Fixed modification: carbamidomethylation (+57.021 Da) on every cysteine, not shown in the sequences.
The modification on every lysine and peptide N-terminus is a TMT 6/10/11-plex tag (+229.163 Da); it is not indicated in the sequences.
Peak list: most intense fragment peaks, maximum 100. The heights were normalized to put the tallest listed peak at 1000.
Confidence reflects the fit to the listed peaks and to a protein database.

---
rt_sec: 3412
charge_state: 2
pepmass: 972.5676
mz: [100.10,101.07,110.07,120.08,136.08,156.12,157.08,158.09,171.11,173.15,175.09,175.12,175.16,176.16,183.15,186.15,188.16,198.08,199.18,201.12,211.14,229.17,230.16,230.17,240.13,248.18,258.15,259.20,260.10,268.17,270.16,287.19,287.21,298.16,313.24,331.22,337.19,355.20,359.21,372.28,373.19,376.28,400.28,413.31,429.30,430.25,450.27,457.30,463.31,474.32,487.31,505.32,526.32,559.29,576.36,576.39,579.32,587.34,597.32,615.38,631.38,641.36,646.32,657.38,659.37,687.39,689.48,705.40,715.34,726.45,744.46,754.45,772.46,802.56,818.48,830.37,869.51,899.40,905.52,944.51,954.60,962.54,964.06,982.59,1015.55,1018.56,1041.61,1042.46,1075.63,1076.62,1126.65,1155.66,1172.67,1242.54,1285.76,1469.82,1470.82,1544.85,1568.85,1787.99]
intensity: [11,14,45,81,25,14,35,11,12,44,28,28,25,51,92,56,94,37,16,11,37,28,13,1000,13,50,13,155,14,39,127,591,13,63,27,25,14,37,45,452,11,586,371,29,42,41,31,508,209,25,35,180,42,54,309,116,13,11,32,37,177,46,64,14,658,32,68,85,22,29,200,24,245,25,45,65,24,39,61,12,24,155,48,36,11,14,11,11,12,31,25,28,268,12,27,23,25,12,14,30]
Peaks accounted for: 376.28 -> y1 | 505.32 -> y2 | 576.36 -> y3 | 705.40 -> y4 | 818.48 -> y5 | 905.52 -> y6 | 962.54 -> y7 | 1075.63 -> y8 | 1172.67 -> y9 | 1285.76 -> y10 | 1544.85 -> y12 | 287.19 -> b1 | 400.28 -> b2 | 457.30 -> b3 | 659.37 -> b4 | 772.46 -> b5 | 869.51 -> b6 | 982.59 -> b7 | 1126.65 -> b9 | 1568.85 -> b13 | 487.31 -> y2-H2O | 687.39 -> y4-H2O | 1469.82 -> y11-H2O | 1470.82 -> y11-NH3 | 641.36 -> b4-H2O | 754.45 -> b5-H2O | 259.20 -> a1 | 372.28 -> a2 | 429.30 -> a3 | 631.38 -> a4 | 744.46 -> a5 | 954.60 -> a7 | 964.06 -> precursor-NH3²⁺ | 171.11 -> int. IG | 183.15 -> int. LP-CO | 201.12 -> int. SL | 211.14 -> int. LP | 240.13 -> int. LGS-H2O | 258.15 -> int. LGS | 260.10 -> int. GW[Oxidation] | 268.17 -> int. PLG | 355.20 -> int. PLGS | 373.19 -> int. IGW[Oxidation] | 597.32 -> int. PLGSLE | 230.17 -> tag ion
Assignment: GIGW[Oxidation]LPLGSLEAEK
ID confidence: very likely
Modifications: oxidation on W4
Molecular formula: C84[13C]8H148N18[15N]2O25
Precursor error: +3.7 ppm
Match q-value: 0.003
Protein's organism: Mus musculus
Precursor neutral mass: 1943.121 Da

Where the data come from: Organism: Mus musculus. Conditions of this sample: strain: C57BL/6 background; material: tibialis anterior muscle; health: mixed: healthy and Duchenne muscular dystrophy models; time: 16 weeks of age; multiplexed genotypes: wild type, mdx, mdx52 (3 mice each); fraction: IEF fraction 60. For digestion, trypsin was used. Instrument: Q Exactive (fragmentation by HCD).